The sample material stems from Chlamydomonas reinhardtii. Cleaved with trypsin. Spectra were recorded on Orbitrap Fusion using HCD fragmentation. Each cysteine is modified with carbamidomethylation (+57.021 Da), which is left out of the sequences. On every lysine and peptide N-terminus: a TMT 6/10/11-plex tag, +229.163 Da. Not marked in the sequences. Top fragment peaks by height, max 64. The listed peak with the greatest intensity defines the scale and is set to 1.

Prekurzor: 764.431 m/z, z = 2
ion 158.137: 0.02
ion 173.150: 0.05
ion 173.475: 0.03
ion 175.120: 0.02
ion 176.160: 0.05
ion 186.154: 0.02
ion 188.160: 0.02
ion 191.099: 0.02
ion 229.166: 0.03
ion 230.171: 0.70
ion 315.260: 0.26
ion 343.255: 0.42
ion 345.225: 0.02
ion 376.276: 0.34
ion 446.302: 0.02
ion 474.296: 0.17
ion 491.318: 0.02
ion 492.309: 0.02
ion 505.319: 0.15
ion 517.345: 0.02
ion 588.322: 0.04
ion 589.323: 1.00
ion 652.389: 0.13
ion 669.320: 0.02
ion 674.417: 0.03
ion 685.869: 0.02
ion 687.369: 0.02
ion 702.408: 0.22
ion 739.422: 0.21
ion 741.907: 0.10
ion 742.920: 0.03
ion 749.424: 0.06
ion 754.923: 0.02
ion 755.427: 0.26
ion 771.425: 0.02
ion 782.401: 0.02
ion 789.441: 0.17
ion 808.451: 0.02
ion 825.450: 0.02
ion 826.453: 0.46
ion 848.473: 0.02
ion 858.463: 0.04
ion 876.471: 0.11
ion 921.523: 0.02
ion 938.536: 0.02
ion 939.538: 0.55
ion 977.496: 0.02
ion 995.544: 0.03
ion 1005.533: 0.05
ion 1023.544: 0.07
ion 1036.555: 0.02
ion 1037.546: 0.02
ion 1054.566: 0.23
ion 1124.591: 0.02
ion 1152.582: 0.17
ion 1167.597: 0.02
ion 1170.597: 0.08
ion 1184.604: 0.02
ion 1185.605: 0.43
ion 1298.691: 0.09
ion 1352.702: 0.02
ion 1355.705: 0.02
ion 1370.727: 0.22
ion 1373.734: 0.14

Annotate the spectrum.
376.276 = y1 +K; 505.319 = y2 +E; 652.389 = y3 +F; 739.422 = y4 +S; 826.453 = y5 +S; 939.538 = y6 +I; 1054.566 = y7 +D; 1185.605 = y8 +M; 343.255 = b1 +I; 474.296 = b2 +M; 589.323 = b3 +D; 702.408 = b4 +I; 789.441 = b5 +S; 876.471 = b6 +S; 1023.544 = b7 +F; 1152.582 = b8 +E; 921.523 = y6-H2O; 1036.555 = y7-H2O; 1037.546 = y7-NH3; 1167.597 = y8-H2O; 771.425 = b5-H2O; 858.463 = b6-H2O; 1005.533 = b7-H2O; 315.260 = a1; 446.302 = a2; 674.417 = a4; 848.473 = a6; 995.544 = a7; 1124.591 = a8; 755.427 = parent-H2O++; 230.171 = whole tag

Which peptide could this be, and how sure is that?
1. IMDISSFEK (confidence 0.99)